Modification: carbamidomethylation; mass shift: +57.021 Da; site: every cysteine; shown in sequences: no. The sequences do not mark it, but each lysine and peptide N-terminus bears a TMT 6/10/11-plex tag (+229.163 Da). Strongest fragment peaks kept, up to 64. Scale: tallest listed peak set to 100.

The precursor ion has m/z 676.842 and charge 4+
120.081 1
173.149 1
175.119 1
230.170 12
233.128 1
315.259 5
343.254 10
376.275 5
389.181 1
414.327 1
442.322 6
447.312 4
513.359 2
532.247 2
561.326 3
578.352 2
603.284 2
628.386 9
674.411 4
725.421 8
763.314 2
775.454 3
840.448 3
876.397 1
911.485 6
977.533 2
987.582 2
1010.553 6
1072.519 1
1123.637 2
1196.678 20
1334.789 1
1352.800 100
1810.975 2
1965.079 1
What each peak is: 175.119 y1+, 230.170 whole tag, 532.247 y5+, 561.326 b3+, 603.284 y6+, 674.411 b4+, 763.314 y7+, 876.397 y8+, 1072.519 y10+
Best candidate: VMTIPYQPMPASSPVICAGGQDR
ID confidence: 0.90
Runners-up: none in contention
Modified residues: only the fixed ones
Theoretical neutral mass: 2703.3386 Da
Bond coverage: 8 of 22
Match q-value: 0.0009
Protein match: Poly(rC)-binding protein 1 (PCBP1, Q15365)
Residues: 178-200
Neutral mass: 2703.339 Da
Order taken from the database: V1-T3, P5-S13, P14-V15, G19-D22

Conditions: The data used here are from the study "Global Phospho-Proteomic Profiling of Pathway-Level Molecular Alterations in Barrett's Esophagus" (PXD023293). In terms of species, the sample is from Homo sapiens. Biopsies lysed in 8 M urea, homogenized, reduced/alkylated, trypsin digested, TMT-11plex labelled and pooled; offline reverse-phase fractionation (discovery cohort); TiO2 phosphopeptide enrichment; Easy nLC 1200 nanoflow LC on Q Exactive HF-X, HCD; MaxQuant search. Experimental condition: material: esophageal biopsy; multiplexed: Barrett's esophagus, paired adjacent normal and non-Barrett's control biopsies. Proteolytic enzyme: trypsin. Instrument | Q Exactive HF-X. Note that fragments of known charge are reported as if singly charged.